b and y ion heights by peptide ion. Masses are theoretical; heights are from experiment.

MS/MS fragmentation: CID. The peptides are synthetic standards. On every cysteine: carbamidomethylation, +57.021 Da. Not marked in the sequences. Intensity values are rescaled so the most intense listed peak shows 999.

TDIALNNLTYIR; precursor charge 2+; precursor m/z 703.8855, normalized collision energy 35
* 217.082 (26) [b2]
* 288.203 (188) [y2]
* 330.166 (161) [b3]
* 390.224 (4) [y6(2+)]
* 401.203 (241) [b4]
* 447.246 (18) [y7(2+)]
* 451.266 (606) [y3]
* 503.788 (25) [y8(2+)]
* 514.287 (410) [b5]
* 539.306 (96) [y9(2+)]
* 552.314 (652) [y4]
* 595.848 (492) [y10(2+)]
* 628.330 (138) [b6]
* 653.362 (83) [y11(2+)]
* 665.398 (330) [y5]
* 742.373 (127) [b7]
* 779.441 (352) [y6]
* 855.457 (278) [b8]
* 893.484 (999) [y7]
* 956.505 (277) [b9]
* 1006.568 (612) [y8]
* 1077.605 (663) [y9]
* 1119.568 (168) [b10]
* 1190.689 (38) [y10]
* 1232.652 (329) [b11]

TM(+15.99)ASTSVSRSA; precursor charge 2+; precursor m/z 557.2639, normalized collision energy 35
* 177.087 (19) [y2]
* 249.090 (295) [b2]
* 260.148 (1) [y5(2+)]
* 320.127 (238) [b3]
* 333.188 (100) [y3]
* 354.188 (3) [y7(2+)]
* 407.159 (113) [b4]
* 420.220 (483) [y4]
* 433.222 (4) [y9(2+)]
* 469.224 (419) [b9(2+)]
* 506.740 (48) [y10(2+)]
* 508.207 (52) [b5]
* 512.740 (255) [b10(2+)]
* 519.289 (173) [y5]
* 595.239 (22) [b6]
* 606.321 (323) [y6]
* 694.308 (58) [b7]
* 707.368 (325) [y7]
* 781.340 (19) [b8]
* 794.400 (420) [y8]
* 865.437 (999) [y9]
* 937.441 (45) [b9]
* 1012.473 (7) [y10]
* 1024.473 (1) [b10]

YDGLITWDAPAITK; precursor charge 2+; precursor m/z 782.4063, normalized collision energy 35
* 248.160 (42) [y2]
* 279.098 (30) [b2]
* 336.119 (83) [b3]
* 358.203 (6) [y7(2+)]
* 361.245 (33) [y3]
* 432.282 (22) [y4]
* 449.203 (150) [b4]
* 451.243 (28) [y8(2+)]
* 529.334 (316) [y5]
* 558.308 (29) [y10(2+)]
* 562.287 (186) [b5]
* 600.372 (369) [y6]
* 614.850 (22) [y11(2+)]
* 643.361 (43) [y12(2+)]
* 663.335 (98) [b6]
* 700.875 (44) [y13(2+)]
* 715.398 (445) [y7]
* 849.414 (130) [b7]
* 901.478 (437) [y8]
* 964.441 (241) [b8]
* 1002.525 (999) [y9]
* 1035.478 (173) [b9]
* 1115.609 (507) [y10]
* 1132.531 (11) [b10]
* 1203.568 (43) [b11]
* 1228.694 (17) [y11]
* 1285.715 (41) [y12]
* 1316.652 (110) [b12]
* 1400.742 (11) [y13]
* 1417.700 (41) [b13]

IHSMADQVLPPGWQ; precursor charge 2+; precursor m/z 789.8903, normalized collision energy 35
* 251.150 (1) [b2]
* 333.156 (5) [y2]
* 338.182 (1) [b3]
* 390.177 (7) [y3]
* 392.176 (3) [b7(2+)]
* 469.223 (3) [b4]
* 487.230 (27) [y4]
* 498.253 (3) [b9(2+)]
* 540.260 (5) [b5]
* 546.779 (5) [b10(2+)]
* 584.283 (999) [y5]
* 595.305 (4) [b11(2+)]
* 655.287 (21) [b6]
* 697.367 (68) [y6]
* 716.856 (163) [b13(2+)]
* 733.348 (28) [y13(2+)]
* 783.345 (1) [b7]
* 796.435 (1) [y7]
* 882.414 (68) [b8]
* 924.494 (12) [y8]
* 995.498 (975) [b9]
* 1039.521 (5) [y9]
* 1092.551 (37) [b10]
* 1110.558 (5) [y10]
* 1189.603 (8) [b11]
* 1241.598 (1) [y11]
* 1246.625 (13) [b12]
* 1328.630 (3) [y12]
* 1432.704 (26) [b13]
* 1465.689 (1) [y13]

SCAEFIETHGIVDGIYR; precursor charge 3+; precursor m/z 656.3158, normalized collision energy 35
* 226.137 (1) [y3(2+)]
* 248.070 (62) [b2]
* 312.161 (1) [y5(2+)]
* 319.107 (34) [b3]
* 338.182 (5) [y2]
* 361.695 (5) [y6(2+)]
* 448.150 (36) [b4]
* 451.266 (2) [y3]
* 508.288 (50) [y4]
* 515.277 (18) [y9(2+)]
* 538.229 (17) [b9(2+)]
* 565.801 (42) [y10(2+)]
* 566.740 (35) [b10(2+)]
* 595.218 (30) [b5]
* 623.282 (137) [b11(2+)]
* 623.315 (137) [y5]
* 630.323 (105) [y11(2+)]
* 672.816 (21) [b12(2+)]
* 686.865 (129) [y12(2+)]
* 708.302 (21) [b6]
* 722.383 (118) [y6]
* 730.330 (13) [b13(2+)]
* 758.840 (4) [b14(2+)]
* 760.399 (295) [y13(2+)]
* 824.920 (337) [y14(2+)]
* 835.467 (6) [y7]
* 837.345 (8) [b7]
* 860.439 (999) [y15(2+)]
* 892.489 (21) [y8]
* 896.914 (2) [b16(2+)]
* 938.392 (2) [b8]
* 940.454 (6) [y16(2+)]
* 1029.548 (4) [y9]
* 1075.451 (1) [b9]
* 1130.595 (6) [y10]
* 1132.473 (12) [b10]
* 1245.557 (9) [b11]
* 1259.638 (1) [y11]
* 1344.625 (1) [b12]
* 1516.674 (1) [b14]

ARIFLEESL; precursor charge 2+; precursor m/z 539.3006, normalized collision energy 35
* 219.134 (302) [y2]
* 228.146 (44) [b2]
* 341.230 (53) [b3]
* 348.177 (178) [y3]
* 365.716 (7) [b6(2+)]
* 430.237 (103) [b7(2+)]
* 473.753 (999) [b8(2+)]
* 477.219 (241) [y4]
* 488.298 (164) [b4]
* 590.303 (115) [y5]
* 601.382 (406) [b5]
* 730.425 (496) [b6]
* 737.372 (63) [y6]
* 850.456 (76) [y7]
* 859.467 (649) [b7]
* 946.499 (430) [b8]

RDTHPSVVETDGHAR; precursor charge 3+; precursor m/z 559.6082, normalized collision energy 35
* 175.119 (86) [y1]
* 187.095 (13) [b3(2+)]
* 192.111 (7) [y3(2+)]
* 220.622 (27) [y4(2+)]
* 246.156 (45) [y2]
* 255.625 (52) [b4(2+)]
* 272.135 (92) [b2]
* 278.135 (6) [y5(2+)]
* 304.151 (45) [b5(2+)]
* 328.659 (74) [y6(2+)]
* 347.667 (337) [b6(2+)]
* 373.183 (51) [b3]
* 383.215 (213) [y3]
* 393.180 (53) [y7(2+)]
* 397.201 (344) [b7(2+)]
* 440.236 (436) [y4]
* 442.715 (137) [y8(2+)]
* 446.735 (539) [b8(2+)]
* 492.249 (88) [y9(2+)]
* 510.242 (999) [b4]
* 511.257 (906) [b9(2+)]
* 535.765 (72) [y10(2+)]
* 555.263 (60) [y5]
* 584.291 (810) [y11(2+)]
* 607.295 (6) [b5]
* 619.294 (219) [b11(2+)]
* 647.805 (46) [b12(2+)]
* 652.821 (34) [y12(2+)]
* 656.311 (528) [y6]
* 694.327 (44) [b6]
* 703.345 (83) [y13(2+)]
* 716.334 (67) [b13(2+)]
* 751.853 (84) [b14(2+)]
* 760.858 (28) [y14(2+)]
* 785.354 (626) [y7]
* 793.395 (95) [b7]
* 884.422 (520) [y8]
* 892.464 (57) [b8]
* 983.490 (126) [y9]
* 1021.506 (38) [b9]
* 1070.522 (24) [y10]
* 1122.554 (1) [b10]
* 1167.575 (30) [y11]
* 1237.581 (12) [b11]
* 1294.602 (2) [b12]

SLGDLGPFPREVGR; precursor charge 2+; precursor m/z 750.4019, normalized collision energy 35
* 232.140 (4) [y2]
* 258.145 (3) [b3]
* 331.209 (55) [y3]
* 373.172 (12) [b4]
* 460.251 (15) [y4]
* 479.267 (22) [y8(2+)]
* 486.256 (7) [b5]
* 507.778 (50) [y9(2+)]
* 520.780 (1) [b10(2+)]
* 543.277 (6) [b6]
* 564.320 (999) [y10(2+)]
* 585.301 (3) [b11(2+)]
* 616.353 (3) [y5]
* 621.833 (20) [y11(2+)]
* 640.330 (2) [b7]
* 650.344 (24) [y12(2+)]
* 706.886 (8) [y13(2+)]
* 713.405 (22) [y6]
* 787.398 (4) [b8]
* 860.474 (2) [y7]
* 884.451 (1) [b9]
* 957.526 (6) [y8]
* 1014.548 (9) [y9]
* 1040.552 (11) [b10]
* 1127.632 (3) [y10]
* 1169.595 (48) [b11]
* 1242.659 (1) [y11]
* 1268.663 (7) [b12]
* 1299.680 (2) [y12]
* 1325.685 (21) [b13]
* 1412.765 (1) [y13]

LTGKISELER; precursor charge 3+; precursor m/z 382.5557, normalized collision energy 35
* 175.119 (12) [y1]
* 209.126 (7) [y3(2+)]
* 215.139 (108) [b2]
* 257.173 (1) [b5(2+)]
* 272.160 (1) [b3]
* 273.648 (1) [y4(2+)]
* 300.689 (3) [b6(2+)]
* 304.162 (26) [y2]
* 317.164 (7) [y5(2+)]
* 365.211 (21) [b7(2+)]
* 373.706 (9) [y6(2+)]
* 400.255 (6) [b4]
* 417.246 (39) [y3]
* 421.753 (7) [b8(2+)]
* 437.753 (5) [y7(2+)]
* 466.264 (999) [y8(2+)]
* 486.274 (3) [b9(2+)]
* 513.340 (10) [b5]
* 516.788 (521) [y9(2+)]
* 546.288 (11) [y4]
* 600.372 (3) [b6]
* 633.320 (26) [y5]
* 729.414 (9) [b7]
* 746.404 (32) [y6]
* 842.498 (1) [b8]
* 874.499 (1) [y7]

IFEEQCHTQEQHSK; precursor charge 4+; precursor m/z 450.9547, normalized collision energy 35
* 147.113 (5) [y1]
* 167.092 (2) [y4(3+)]
* 186.106 (27) [y3(2+)]
* 210.106 (1) [y5(3+)]
* 234.145 (127) [y2]
* 250.135 (44) [y4(2+)]
* 261.160 (292) [b2]
* 286.475 (1) [y7(3+)]
* 371.204 (37) [y3]
* 378.685 (9) [y6(2+)]
* 385.505 (27) [y9(3+)]
* 390.202 (28) [b3]
* 429.209 (94) [y7(2+)]
* 471.205 (47) [y11(3+)]
* 472.700 (4) [b7(2+)]
* 497.739 (73) [y8(2+)]
* 499.262 (25) [y4]
* 514.220 (999) [y12(3+)]
* 519.245 (18) [b4]
* 523.224 (9) [b8(2+)]
* 523.225 (9) [b12(3+)]
* 552.235 (36) [b13(3+)]
* 577.754 (204) [y9(2+)]
* 587.253 (18) [b9(2+)]
* 628.305 (28) [y5]
* 641.783 (117) [y10(2+)]
* 647.304 (10) [b5]
* 651.775 (59) [b10(2+)]
* 715.804 (3) [b11(2+)]
* 756.363 (7) [y6]
* 770.826 (65) [y12(2+)]
* 784.333 (3) [b12(2+)]
* 807.334 (1) [b6]
* 844.360 (1) [y13(2+)]
* 857.411 (4) [y7]
* 944.393 (1) [b7]
* 994.470 (1) [y8]
* 1045.441 (1) [b8]
* 1154.501 (1) [y9]
* 1173.499 (1) [b9]